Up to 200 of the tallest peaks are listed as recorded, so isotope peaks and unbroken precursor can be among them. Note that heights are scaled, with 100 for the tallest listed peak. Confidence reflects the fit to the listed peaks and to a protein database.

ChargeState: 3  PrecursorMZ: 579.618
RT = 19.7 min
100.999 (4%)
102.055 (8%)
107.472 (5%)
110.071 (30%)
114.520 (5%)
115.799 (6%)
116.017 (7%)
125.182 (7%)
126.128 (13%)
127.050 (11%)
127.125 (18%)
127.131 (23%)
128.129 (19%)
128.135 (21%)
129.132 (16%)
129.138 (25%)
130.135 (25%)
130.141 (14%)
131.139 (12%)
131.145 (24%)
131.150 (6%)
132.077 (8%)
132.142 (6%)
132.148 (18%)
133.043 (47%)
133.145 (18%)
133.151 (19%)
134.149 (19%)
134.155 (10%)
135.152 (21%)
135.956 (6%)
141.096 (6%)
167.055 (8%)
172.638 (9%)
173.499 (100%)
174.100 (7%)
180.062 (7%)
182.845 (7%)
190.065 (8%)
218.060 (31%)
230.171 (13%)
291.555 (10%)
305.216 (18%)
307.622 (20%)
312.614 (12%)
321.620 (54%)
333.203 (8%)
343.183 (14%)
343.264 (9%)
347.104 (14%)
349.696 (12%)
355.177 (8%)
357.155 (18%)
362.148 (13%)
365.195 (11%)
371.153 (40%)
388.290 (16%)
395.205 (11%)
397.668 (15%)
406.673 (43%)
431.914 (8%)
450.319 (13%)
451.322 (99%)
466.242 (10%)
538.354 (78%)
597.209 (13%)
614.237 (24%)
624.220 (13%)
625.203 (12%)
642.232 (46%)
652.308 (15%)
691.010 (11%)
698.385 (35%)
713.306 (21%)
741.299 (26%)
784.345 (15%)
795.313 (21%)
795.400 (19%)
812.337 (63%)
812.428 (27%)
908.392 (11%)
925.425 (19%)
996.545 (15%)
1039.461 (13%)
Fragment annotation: 451.32 (y1); 538.35 (y2); 698.39 (y3); 349.70 (y3²⁺); 812.43 (y4); 996.55 (y6); 218.06 (b2); 347.10 (b3); 642.23 (b6); 321.62 (b6²⁺); 741.30 (b7); 371.15 (b7²⁺); 812.34 (b8); 406.67 (b8²⁺); 925.43 (b9); 1039.46 (b10); 795.40 (y4-NH3); 624.22 (b6-H2O); 312.61 (b6-H2O²⁺); 362.15 (b7-H2O²⁺); 397.67 (b8-H2O²⁺); 190.07 (a2); 614.24 (a6); 713.31 (a7); 784.35 (a8); 365.20 (GHVA internal); 395.21 (TGHV internal); 102.06 (imm. E); 110.07 (imm. H); 133.04 (imm. C(cam)); 305.22 (intact tag); 126.13 (tag reporter); 127.13 (tag reporter); 127.13 (tag reporter); 128.13 (tag reporter); 128.14 (tag reporter); 129.13 (tag reporter); 129.14 (tag reporter); 130.14 (tag reporter); 130.14 (tag reporter); 131.14 (tag reporter); 131.15 (tag reporter); 131.15 (tag reporter); 132.14 (tag reporter); 132.15 (tag reporter); 133.15 (tag reporter); 133.15 (tag reporter); 134.15 (tag reporter); 134.16 (tag reporter); 135.15 (tag reporter)
Likeliest peptide: C[Carbamidomethyl]GETGHVAINC[Carbamidomethyl]SK[TMTpro] [very high]
PTMs: carbamidomethylation on C1, carbamidomethylation on C11 and a TMTpro tag on K13; Chemical formula: C64[13C]7H118N20[15N]2O24S2; Theoretical neutral mass: 1735.8306 Da; Cleavages seen: 9 of 12; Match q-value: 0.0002

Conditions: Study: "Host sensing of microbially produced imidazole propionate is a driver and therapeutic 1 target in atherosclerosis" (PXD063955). The sample under study is from Mus musculus. The study tests whether the microbial metabolite imidazole propionate (ImP) drives atherosclerosis through the imidazoline-1 receptor in myeloid cells. Mouse bone marrow-derived macrophages and embryonic fibroblasts were treated in vitro with or without ImP (10 µM), with or without the receptor antagonist AGN192403, for 3 h, then analysed by proteomics and phosphoproteomics. Proteins were digested with trypsin. Measured on Orbitrap Fusion (HCD).